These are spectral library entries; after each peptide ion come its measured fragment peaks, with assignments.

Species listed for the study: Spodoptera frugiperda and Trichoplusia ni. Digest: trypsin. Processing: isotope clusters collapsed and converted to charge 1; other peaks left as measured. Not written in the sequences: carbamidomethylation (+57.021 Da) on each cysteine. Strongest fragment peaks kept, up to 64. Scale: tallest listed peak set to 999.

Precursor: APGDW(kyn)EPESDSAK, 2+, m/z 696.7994
110.072; 81
129.102; 329 = y1-H2O
130.086; 179 = y1-NH3
131.118; 112
136.076; 79
141.102; 241 = a2
147.113; 395 = y1
155.082; 87
159.092; 105 = W immonium
166.061; 41
167.093; 62
169.097; 131 = b2
174.055; 66
175.120; 54
195.088; 117
204.134; 134
211.120; 41
218.151; 45 = y2
222.088; 66
226.119; 54 = b3
239.114; 527
246.127; 99
249.160; 66
257.095; 89
270.109; 233 = int(PGD)
274.122; 999
287.135; 131
292.165; 59
296.197; 358
297.156; 73
305.182; 144 = y3
310.176; 519
341.145; 79 = b4
352.198; 269
387.206; 506
404.251; 40
420.209; 43 = y4
423.260; 330
429.163; 93 = int(PESD)
437.185; 104
451.198; 59
460.183; 106 = int(PGDW(kyn))
480.257; 90
507.241; 120 = y5
522.274; 60
550.269; 42
583.292; 244
589.225; 90 = int(PGDW(kyn)E)
594.323; 48
605.362; 43
715.324; 56 = y7-H2O
726.323; 42
733.336; 685 = y7
775.409; 96
844.366; 84 = y8-H2O
862.376; 102 = y8
914.530; 191
1025.567; 66
1035.423; 49 = y9-NH3
1052.450; 76 = y9
1155.677; 57
1167.485; 77 = y10
1224.502; 211 = y11
1321.551; 163 = y12
Estimated confidence: good, 90%

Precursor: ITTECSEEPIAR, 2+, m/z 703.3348
129.102; 67
130.087; 51
133.043; 116 = C(cam) immonium
136.076; 152
142.123; 112
145.061; 46
147.113; 49
158.092; 47 = y1-NH3
175.119; 337 = y1
183.055; 40
185.056; 90
185.092; 147 = int(TT-H2O)
187.144; 255 = a2
195.040; 43
197.129; 192 = b2-H2O
202.082; 103
203.103; 195 = int(TT)
212.067; 115
213.051; 97
213.086; 47 = int(TE-H2O)
215.139; 162 = b2
230.077; 999
231.098; 123 = int(TE)
244.166; 67
246.156; 87 = y2
249.160; 44
262.151; 405
280.166; 82
290.080; 36 = int(EC)
298.140; 65
298.177; 159 = b3-H2O
314.135; 60
315.166; 69
343.161; 200
359.104; 34
404.196; 39
439.267; 71 = y4-NH3
456.293; 529 = y4
461.204; 36
585.337; 219 = y5
604.269; 177
618.329; 46
668.264; 137
714.378; 134 = y6
733.311; 118
774.421; 48
798.311; 36
801.411; 463 = y7
834.358; 363
889.443; 47
898.357; 77
899.356; 115
943.431; 43 = y8-H2O
944.425; 47
961.441; 655 = y8
997.422; 108
998.424; 160
1061.418; 98
1072.474; 78 = y9-H2O
1090.484; 286 = y9
1173.518; 35 = y10-H2O
1191.531; 382 = y10
1256.559; 59
1292.579; 94 = y11
Estimated confidence: firm, 99%

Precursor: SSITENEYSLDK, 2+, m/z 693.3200
110.072; 331
120.081; 142
129.066; 170
129.102; 599 = y1-H2O
130.086; 292 = y1-NH3
136.076; 299 = Y immonium
147.076; 320 = a2
147.113; 619 = y1
157.061; 122 = b2-H2O
173.128; 294 = int(SI-CO)
174.054; 135
175.071; 388 = b2
175.119; 231
185.092; 65
185.165; 172
187.144; 176 = int(IT-CO)
197.128; 142 = int(IT-H2O)
199.108; 84
201.123; 153 = int(SI)
203.103; 157 = int(TE-CO)
213.087; 127 = int(TE-H2O)
213.160; 288
215.139; 272 = int(IT)
226.082; 91 = int(EN-H2O)
226.118; 89
231.097; 218 = int(TE)
242.150; 78
244.094; 259 = int(EN)
244.130; 83 = y2-H2O
251.150; 92
262.139; 627 = y2
270.145; 530 = b3-H2O
284.163; 106
288.155; 75 = b3
294.181; 224
312.227; 79
335.136; 65
342.130; 97
345.140; 89 = int(TEN)
355.125; 97 = int(ENE-H2O)
357.170; 86
371.192; 145 = b4-H2O
373.137; 78 = int(ENE)
375.224; 253 = y3
381.212; 364
389.206; 129 = b4
407.156; 127 = int(NEY)
429.251; 66
456.162; 80
462.256; 675 = y4
474.182; 127 = int(TENE)
476.174; 102
479.213; 83 = int(YSLD)
480.281; 250
488.237; 199
625.319; 471 = y5
736.348; 66 = y6-H2O
754.362; 180 = y6
851.379; 85 = y7-NH3
868.404; 534 = y7
979.432; 175 = y8-H2O
997.447; 408 = y8
1081.478; 73 = y9-NH3
1098.493; 999 = y9
Estimated confidence: good, 90%